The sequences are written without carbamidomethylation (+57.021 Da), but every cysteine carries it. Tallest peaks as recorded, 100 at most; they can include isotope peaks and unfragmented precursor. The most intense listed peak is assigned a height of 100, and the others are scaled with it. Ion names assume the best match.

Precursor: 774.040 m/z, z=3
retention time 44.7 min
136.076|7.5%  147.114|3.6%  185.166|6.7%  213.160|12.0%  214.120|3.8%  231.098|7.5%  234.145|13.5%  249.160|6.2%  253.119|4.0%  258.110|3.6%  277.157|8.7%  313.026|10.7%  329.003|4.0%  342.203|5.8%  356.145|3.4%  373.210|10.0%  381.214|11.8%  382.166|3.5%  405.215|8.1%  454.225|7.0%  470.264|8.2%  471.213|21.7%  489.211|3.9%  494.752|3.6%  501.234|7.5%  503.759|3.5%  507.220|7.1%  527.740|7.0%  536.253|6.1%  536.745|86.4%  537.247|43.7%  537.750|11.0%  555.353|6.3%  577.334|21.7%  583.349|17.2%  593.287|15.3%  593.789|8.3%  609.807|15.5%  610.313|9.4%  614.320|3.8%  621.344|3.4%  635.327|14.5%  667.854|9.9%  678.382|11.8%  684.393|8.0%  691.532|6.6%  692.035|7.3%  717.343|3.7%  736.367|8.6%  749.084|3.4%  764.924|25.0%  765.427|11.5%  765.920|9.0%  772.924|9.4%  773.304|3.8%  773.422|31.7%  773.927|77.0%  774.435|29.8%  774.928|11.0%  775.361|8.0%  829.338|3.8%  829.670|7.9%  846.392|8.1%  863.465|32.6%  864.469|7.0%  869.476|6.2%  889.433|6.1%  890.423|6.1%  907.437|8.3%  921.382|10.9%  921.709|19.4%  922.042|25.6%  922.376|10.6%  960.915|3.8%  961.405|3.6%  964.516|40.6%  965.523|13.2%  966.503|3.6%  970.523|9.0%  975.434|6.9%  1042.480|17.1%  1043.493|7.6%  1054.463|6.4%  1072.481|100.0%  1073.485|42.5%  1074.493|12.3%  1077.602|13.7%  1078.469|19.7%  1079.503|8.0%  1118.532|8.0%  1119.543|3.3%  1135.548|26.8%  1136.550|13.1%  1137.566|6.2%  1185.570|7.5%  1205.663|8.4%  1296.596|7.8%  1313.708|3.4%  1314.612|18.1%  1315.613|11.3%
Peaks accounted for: 147.114 [y1 +K] | 373.210 [y3 +PE] | 717.343 [y6 +ENT] | 846.392 [y7 +E] | 975.434 [y8 +E] | 1072.481 [y9 +P] | 536.745 [y9²⁺] | 1185.570 [y10 +L] | 593.287 [y10²⁺] | 1314.612 [y11 +E] | 277.157 [b2 +IY] | 405.215 [b3 +Q] | 536.253 [b4 +M] | 635.327 [b5 +V] | 907.437 [b8 +GNT] | 1135.548 [b10 +VE] | 1054.463 [y9-H2O] | 527.740 [y9-H2O²⁺] | 1296.596 [y11-H2O] | 889.433 [b8-H2O] | 1118.532 [b10-NH3] | 249.160 [a2] | 342.203 [VEL internal] | 356.145 [PEE internal] | 136.076 [Y immonium] | 537.247 [y9²⁺ iso1] | 537.750 [y9²⁺ iso2] | 593.789 [y10²⁺ iso1] | 1073.485 [y9 iso1] | 1074.493 [y9 iso2] | 1119.543 [b10-NH3 iso1] | 1136.550 [b10 iso1] | 1315.613 [y11 iso1]
Likeliest peptide: IYQMVGNTVELPEEENTPEK - confident
Modified residues: none | Calculated mass: 2319.0940 Da | Share of listed intensity explained: 41% | Protein: Neuronal calcium sensor 1 (NCS1, P62166) | Neutral mass: 2319.098 Da | Order not shown by the fragments: I1-Y2, G6-T8, E15-T17, P18-E19

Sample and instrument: Species of origin: Homo sapiens. Fragmentation: HCD.